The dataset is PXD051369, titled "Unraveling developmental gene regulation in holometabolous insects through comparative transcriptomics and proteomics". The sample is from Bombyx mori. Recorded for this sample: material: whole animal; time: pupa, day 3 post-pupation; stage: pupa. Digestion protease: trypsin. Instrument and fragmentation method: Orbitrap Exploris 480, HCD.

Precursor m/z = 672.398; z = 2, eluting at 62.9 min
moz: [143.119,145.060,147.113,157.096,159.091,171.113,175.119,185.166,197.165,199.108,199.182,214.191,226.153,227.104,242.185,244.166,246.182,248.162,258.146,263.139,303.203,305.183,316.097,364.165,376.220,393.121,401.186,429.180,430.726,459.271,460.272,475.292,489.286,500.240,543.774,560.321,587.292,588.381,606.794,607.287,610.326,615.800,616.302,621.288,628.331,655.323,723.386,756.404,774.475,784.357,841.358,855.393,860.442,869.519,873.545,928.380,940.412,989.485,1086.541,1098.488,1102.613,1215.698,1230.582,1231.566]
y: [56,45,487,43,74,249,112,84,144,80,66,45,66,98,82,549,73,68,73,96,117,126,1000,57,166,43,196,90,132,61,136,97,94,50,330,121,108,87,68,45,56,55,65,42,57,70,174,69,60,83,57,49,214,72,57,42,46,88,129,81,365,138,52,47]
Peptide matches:
* KIGGDVSVLVAGTK (confidence 99%)
Molecular formula: C59H106N16O19 | Monoisotopic mass: 1342.7820 Da | Matched intensity: 22% | Bonds covered: 9 of 13 | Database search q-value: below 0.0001 | Protein: Electron transfer flavoprotein subunit alpha (A0A8R2LUX5) | Measured neutral mass: 1342.781 Da | Residues the ladder does not order: G3-D5, S7-L9
Marked peaks: 147.11 (y1); 248.16 (y2); 305.18 (y3); 376.22 (y4); 475.29 (y5); 774.48 (y8); 873.55 (y9); 1102.61 (y12); 1215.70 (y13); 242.19 (b2); 869.52 (b9); 214.19 (a2)